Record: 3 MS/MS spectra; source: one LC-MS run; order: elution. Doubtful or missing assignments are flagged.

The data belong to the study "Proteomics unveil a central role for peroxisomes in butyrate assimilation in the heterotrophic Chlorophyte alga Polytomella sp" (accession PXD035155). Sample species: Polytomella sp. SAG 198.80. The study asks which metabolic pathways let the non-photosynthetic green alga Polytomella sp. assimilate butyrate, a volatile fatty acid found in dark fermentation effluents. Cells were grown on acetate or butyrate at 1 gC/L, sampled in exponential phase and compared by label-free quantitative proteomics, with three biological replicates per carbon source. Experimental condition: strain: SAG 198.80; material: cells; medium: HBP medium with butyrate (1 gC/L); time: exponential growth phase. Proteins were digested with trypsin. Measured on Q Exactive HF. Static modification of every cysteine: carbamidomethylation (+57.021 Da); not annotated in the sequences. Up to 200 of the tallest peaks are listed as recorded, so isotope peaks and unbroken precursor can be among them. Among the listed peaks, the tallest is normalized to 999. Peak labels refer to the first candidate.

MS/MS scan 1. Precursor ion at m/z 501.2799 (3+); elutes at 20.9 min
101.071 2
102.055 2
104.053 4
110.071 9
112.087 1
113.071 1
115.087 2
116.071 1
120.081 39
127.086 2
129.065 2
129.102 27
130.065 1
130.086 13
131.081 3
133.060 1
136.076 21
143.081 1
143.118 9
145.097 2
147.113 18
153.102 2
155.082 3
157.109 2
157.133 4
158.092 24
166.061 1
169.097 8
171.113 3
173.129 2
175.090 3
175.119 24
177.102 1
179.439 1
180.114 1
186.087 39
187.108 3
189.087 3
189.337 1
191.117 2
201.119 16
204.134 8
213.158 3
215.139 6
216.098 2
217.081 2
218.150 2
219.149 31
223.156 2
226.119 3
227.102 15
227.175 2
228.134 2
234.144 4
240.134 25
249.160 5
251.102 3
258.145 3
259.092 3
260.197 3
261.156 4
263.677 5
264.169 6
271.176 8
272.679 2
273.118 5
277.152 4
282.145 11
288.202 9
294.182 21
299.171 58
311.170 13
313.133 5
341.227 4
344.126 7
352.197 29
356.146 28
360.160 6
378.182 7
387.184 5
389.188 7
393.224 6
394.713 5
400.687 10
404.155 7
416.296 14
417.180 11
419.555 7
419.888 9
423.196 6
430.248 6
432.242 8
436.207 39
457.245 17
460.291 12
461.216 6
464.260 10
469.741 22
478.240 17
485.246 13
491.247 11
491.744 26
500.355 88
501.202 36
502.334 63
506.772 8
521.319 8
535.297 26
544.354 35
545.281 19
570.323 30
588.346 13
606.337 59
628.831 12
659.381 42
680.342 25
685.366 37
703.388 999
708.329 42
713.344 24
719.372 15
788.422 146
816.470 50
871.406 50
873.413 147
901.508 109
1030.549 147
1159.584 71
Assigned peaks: nothing assigned
Likeliest peptide: no peptide assigned
Precursor neutral mass: 1500.818 Da
Seems to contain ions of: NAIPAAAFAR, 2+, precursor 501.28. Ions: y1 = 175.119; b2 = 186.087; b3 = 299.171; y3 = 393.224; y4 = 464.260; y5 = 535.297; y6 = 606.337; y7 = 703.388; y8 = 816.470

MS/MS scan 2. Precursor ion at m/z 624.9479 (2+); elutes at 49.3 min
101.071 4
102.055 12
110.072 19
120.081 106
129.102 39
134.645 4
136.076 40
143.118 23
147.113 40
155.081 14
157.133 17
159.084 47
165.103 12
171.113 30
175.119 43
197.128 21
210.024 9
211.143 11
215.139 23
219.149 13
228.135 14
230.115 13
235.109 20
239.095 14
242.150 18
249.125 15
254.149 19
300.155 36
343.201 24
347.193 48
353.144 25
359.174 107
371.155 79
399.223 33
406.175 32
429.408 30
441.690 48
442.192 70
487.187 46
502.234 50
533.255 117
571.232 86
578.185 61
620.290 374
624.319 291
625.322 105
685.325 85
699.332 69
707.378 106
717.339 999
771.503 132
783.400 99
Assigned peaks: nothing assigned
Likeliest peptide: no peptide assigned
Precursor neutral mass: 1247.881 Da

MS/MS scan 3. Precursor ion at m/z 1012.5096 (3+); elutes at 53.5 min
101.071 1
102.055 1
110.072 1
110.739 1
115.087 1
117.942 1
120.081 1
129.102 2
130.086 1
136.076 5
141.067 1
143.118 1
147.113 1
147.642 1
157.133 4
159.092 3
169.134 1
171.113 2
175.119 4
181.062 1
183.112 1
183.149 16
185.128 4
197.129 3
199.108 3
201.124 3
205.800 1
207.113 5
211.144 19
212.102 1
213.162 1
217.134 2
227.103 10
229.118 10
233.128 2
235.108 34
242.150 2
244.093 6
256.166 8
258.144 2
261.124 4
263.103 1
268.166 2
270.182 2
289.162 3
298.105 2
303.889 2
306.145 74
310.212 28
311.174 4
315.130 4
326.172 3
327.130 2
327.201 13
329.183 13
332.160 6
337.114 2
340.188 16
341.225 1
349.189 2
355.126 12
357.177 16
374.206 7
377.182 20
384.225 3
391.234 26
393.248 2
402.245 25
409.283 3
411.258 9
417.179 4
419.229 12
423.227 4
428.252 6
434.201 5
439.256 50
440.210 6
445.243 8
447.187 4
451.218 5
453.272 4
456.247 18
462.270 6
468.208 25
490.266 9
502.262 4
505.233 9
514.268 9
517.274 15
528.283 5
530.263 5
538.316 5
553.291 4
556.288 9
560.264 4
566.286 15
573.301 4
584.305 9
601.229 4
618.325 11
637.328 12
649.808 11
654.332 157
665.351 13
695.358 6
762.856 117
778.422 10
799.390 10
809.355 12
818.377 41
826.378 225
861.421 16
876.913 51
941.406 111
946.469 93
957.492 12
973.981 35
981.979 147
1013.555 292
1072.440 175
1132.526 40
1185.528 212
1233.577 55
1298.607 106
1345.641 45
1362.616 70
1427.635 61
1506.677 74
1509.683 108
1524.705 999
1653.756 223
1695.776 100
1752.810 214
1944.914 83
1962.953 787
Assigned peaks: nothing assigned
Likeliest peptide: not identified
Precursor neutral mass: 3034.507 Da